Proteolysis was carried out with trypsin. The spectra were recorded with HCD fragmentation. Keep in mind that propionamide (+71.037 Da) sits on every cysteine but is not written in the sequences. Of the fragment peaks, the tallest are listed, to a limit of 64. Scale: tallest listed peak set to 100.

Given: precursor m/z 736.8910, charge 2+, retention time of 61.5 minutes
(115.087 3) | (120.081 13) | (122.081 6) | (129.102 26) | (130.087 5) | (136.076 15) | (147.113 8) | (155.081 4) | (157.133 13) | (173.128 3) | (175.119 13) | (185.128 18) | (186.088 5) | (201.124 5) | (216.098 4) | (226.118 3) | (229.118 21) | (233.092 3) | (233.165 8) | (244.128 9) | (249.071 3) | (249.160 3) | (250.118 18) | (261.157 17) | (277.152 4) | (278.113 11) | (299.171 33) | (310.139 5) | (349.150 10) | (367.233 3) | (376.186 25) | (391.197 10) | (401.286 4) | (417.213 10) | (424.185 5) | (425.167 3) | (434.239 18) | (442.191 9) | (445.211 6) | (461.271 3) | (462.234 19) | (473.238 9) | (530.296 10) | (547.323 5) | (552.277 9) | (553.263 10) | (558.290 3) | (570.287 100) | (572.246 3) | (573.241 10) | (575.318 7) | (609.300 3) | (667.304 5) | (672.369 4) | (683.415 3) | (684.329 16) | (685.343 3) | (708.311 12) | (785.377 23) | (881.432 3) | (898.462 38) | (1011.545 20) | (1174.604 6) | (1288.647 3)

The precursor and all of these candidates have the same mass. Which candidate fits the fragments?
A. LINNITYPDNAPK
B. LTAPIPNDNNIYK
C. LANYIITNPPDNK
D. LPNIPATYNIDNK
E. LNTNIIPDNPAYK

Answer C: LANYIITNPPDNK. Matched b and y fragment ions: 1 for A, 1 for B, 15 for C, 3 for D and 1 for E.

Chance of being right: 0.99
Identified fragments:
129.102 → y1-H2O+
130.087 → y1-NH3+
136.076 → immonium Y
147.113 → y1+
157.133 → a2+
185.128 → b2+
186.088 → internal AN
216.098 → internal TN
244.128 → y2-NH3+
249.160 → internal YI-CO
250.118 → internal NY-CO
261.157 → y2+
277.152 → internal YI
278.113 → internal NY
299.171 → b3+
310.139 → internal PPD
349.150 → internal ANY
376.186 → y3+
391.197 → internal NYI
424.185 → internal NPPD
434.239 → a4+
445.211 → b4-NH3+
462.234 → b4+
473.238 → y4+
547.323 → a5+
552.277 → y5-H2O+
553.263 → y5-NH3+
558.290 → b5-NH3+
570.287 → y5+
575.318 → b5+
667.304 → y6-NH3+
684.329 → y6+
785.377 → y7+
881.432 → y8-NH3+
898.462 → y8+
1011.545 → y9+
1174.604 → y10+
1288.647 → y11+